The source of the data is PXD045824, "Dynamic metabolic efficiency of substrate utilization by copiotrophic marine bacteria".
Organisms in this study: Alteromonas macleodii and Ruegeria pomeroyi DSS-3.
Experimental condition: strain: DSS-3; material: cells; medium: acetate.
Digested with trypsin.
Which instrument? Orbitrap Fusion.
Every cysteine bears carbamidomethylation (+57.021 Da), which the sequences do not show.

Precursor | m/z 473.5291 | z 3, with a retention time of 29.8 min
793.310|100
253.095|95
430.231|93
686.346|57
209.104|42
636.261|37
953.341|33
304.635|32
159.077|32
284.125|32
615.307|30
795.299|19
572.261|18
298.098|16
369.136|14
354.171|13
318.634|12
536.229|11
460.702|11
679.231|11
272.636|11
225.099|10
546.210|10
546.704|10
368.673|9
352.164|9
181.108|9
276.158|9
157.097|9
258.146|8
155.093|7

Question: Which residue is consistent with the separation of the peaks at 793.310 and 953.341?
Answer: The two peaks differ by 160.031; this matches cysteine (C) with carbamidomethylation, residue mass 160.031.

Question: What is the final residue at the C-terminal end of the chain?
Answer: R (arginine).

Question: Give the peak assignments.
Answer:
ion	m/z
y3++	225.099
y4	536.229
y6	793.310
y7	953.341
b2	159.077
b3	258.146
y5-NH3	679.231
b6-H2O++	304.635
internal AHC	369.136

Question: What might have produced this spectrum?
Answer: TGVAHCPCSNCR, probability 0.99
Apparently also in the isolation window: DHVM[+15.9949]HVANAPGEK, 3+, precursor 474.23. Ions: b2 253.095, y2 276.158, b3 352.164, y4 430.231, y6 615.307, b5 636.261, y7 686.346